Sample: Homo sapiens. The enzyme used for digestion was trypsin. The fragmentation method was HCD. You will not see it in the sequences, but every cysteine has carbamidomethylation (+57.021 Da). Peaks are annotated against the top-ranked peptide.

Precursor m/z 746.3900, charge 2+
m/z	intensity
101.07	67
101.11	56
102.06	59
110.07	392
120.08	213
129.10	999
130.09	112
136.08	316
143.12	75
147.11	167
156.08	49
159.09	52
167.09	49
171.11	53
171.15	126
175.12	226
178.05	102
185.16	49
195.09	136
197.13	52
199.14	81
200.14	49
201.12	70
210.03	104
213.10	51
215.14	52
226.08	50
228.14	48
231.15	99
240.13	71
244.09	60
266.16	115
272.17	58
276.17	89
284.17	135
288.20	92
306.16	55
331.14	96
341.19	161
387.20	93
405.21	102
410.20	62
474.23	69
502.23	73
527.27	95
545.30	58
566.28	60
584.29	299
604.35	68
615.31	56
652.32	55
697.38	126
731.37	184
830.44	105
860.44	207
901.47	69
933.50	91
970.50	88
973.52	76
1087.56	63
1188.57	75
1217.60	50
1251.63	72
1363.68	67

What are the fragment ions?
147.11	y1 +K
284.17	y2 +H
341.19	y3 +G
527.27	y4 +W
584.29	y5 +G
697.38	y6 +I
860.44	y7 +Y
973.52	y8 +I
1087.56	y9 +N
1363.68	y11 +FE
276.17	b2 +KF
405.21	b3 +E
129.10	y1-H2O
130.09	y1-NH3
266.16	y2-H2O
387.20	b3-H2O
502.23	b4-NH3
615.31	b5-NH3
101.11	a1
143.12	int. IG-CO
167.09	int. GH-CO
171.11	int. IG
195.09	int. GH
200.14	int. NI-CO
226.08	int. EN-H2O
228.14	int. NI
244.09	int. EN
102.06	E immonium
110.07	H immonium
120.08	F immonium
136.08	Y immonium
159.09	W immonium

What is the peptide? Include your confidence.
KFENIYIGWGHK
How sure: 0.99